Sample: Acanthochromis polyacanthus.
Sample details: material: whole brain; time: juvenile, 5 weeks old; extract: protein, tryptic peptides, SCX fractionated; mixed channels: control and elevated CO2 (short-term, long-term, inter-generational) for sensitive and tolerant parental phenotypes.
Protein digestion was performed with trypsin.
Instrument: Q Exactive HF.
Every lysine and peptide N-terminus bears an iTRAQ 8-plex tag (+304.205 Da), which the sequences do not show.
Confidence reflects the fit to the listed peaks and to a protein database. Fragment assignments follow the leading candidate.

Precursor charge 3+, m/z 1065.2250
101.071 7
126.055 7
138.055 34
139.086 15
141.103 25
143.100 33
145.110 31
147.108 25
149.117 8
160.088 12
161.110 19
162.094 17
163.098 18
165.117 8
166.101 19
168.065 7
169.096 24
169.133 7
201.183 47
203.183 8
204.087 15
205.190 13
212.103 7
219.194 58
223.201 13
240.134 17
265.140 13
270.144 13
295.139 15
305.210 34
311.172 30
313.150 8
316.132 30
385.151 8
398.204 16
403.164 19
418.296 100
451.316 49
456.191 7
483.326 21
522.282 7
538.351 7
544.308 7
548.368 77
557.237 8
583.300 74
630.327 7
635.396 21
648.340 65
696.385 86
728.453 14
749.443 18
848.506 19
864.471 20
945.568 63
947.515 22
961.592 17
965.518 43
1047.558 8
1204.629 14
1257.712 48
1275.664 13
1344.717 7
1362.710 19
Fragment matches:
451.316	y1
548.368	y2
635.396	y3
749.443	y4
848.506	y5
945.568	y6
1257.712	y9
583.300	b2
696.385	b3
864.471	b5
965.518	b6
1204.629	b9
1275.664	b10
1362.710	b11
947.515	b6-H2O
1344.717	b11-H2O
240.134	internal-PAA
270.144	internal-PAT
295.139	internal-PSQ-H2O
311.172	internal-PVN
313.150	internal-PSQ
316.132	internal-PAM[+15.9949]
398.204	internal-PVNS
403.164	internal-SPAM[+15.9949]
101.071	Q immonium
305.210	whole tag
Call: YDIPATPAAASPAM[+15.9949]SATPSQPVNSPK, firm
Mods: oxidation on M14; Chemical formula: C126[13C]14H225N35[15N]2O45S; Mass error: -1.7 ppm; Matched intensity: 51%; Backbone bonds with an ion: 14 of 25; Order not shown by the fragments: Y1-D2, P4-A5, P7-A9, P12-T17, P18-Q20